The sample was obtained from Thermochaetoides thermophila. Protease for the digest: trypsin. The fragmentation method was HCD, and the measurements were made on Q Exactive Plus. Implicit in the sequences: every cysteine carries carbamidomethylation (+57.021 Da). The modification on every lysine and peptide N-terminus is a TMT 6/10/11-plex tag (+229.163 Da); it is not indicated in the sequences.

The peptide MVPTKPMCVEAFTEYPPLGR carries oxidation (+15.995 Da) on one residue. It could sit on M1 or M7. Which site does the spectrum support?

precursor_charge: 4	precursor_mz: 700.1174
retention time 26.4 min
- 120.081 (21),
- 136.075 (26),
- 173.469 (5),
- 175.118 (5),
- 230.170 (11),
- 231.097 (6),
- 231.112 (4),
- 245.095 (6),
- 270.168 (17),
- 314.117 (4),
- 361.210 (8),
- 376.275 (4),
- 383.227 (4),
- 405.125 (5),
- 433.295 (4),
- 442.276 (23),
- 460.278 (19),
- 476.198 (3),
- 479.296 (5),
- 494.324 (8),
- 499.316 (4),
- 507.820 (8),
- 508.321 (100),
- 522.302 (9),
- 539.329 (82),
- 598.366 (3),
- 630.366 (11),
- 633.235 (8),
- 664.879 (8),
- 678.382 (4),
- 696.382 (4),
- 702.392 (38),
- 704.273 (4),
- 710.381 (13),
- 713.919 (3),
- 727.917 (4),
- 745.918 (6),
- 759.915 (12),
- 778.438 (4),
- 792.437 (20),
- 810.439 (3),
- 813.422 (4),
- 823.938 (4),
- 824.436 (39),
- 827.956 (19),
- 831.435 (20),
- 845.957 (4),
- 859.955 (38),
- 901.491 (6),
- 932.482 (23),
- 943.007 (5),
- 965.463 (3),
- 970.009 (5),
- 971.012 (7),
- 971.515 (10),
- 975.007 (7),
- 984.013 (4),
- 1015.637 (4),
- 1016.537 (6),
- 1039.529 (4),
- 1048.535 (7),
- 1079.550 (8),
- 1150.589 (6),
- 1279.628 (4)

Site assignment: M7 (MVPTKPM[Oxidation]CVEAFTEYPPLGR). There is a fit between b1 at 361.210, b2 at 460.278 and b5++ at 508.321 and M7, and none between b1 at 361.210, b2 at 460.278 and b5++ at 508.321 and M1.

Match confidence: 99%
Fragment assignments: 120.081 immonium F | 136.075 immonium Y | 175.118 y1 | 230.170 whole tag | 231.097 internal-TE | 245.095 internal-PM[Oxidation] | 270.168 y5++ | 361.210 b1 | 405.125 internal-PM[Oxidation]C | 442.276 y4 | 460.278 b2 | 499.316 b5-H2O++ | 508.321 b5++ | 522.302 y5-NH3 | 539.329 y5 | 630.366 b7++ | 633.235 internal-PM[Oxidation]CVE | 702.392 y6 | 704.273 internal-PM[Oxidation]CVEA | 710.381 b8++ | 759.915 b9++ | 813.422 y7-H2O | 824.436 b10++ | 831.435 y7 | 859.955 b11++ | 932.482 y8 | 975.007 b13-H2O++ | 984.013 b13++ | 1015.637 b5 | 1039.529 b14-H2O++ | 1048.535 b14++ | 1079.550 y9 | 1150.589 y10 | 1279.628 y11